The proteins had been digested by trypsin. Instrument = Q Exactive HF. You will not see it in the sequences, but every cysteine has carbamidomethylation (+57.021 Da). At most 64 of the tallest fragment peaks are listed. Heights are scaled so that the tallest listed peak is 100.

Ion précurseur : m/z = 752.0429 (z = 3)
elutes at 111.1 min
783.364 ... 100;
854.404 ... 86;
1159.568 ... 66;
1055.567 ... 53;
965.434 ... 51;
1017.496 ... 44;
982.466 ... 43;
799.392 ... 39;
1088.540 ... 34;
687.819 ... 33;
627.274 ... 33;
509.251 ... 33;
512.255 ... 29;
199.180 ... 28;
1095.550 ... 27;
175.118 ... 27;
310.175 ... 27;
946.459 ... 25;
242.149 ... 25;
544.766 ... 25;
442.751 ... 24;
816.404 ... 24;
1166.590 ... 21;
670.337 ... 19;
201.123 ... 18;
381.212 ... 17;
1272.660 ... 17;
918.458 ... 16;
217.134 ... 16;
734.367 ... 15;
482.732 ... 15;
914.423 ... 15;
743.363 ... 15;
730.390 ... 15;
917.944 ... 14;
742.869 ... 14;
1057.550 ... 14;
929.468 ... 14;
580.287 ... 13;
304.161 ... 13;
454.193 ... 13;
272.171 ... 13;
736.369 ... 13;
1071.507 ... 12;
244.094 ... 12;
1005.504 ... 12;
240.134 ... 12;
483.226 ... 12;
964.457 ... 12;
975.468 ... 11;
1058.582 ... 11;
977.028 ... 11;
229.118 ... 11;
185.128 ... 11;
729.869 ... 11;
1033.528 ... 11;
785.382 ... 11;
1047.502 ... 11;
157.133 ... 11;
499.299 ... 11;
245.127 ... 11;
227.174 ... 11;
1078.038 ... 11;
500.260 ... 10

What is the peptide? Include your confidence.
- KEINANEFAAALQAGVDMAYK	99%

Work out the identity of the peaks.
157.133 internal AL-CO
185.128 internal AL
240.134 b_2-H2O
242.149 internal LQ
244.094 internal NE
310.175 y_2
381.212 y_3
482.732 y_9-H2O^2
483.226 y_9-NH3^2
509.251 b_9^2
512.255 y_4
544.766 b_10^2
580.287 b_11^2
627.274 y_5
736.369 b_14^2
783.364 y_7
799.392 b_7
854.404 y_8
946.459 b_8
964.457 y_9-H2O
965.434 y_9-NH3
982.466 y_9
1017.496 b_9
1071.507 b_10-NH3
1088.540 b_10
1095.550 y_10
1159.568 b_11
1166.590 y_11
1272.660 b_12

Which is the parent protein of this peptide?
Dihydroxyacetone/glyceraldehyde kinase (BATR1942_05715, A0ABM5LWF2), residues 103 to 123.

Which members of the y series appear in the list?
y2, y3, y4, y5, y7, y8, y9, y10 and y11.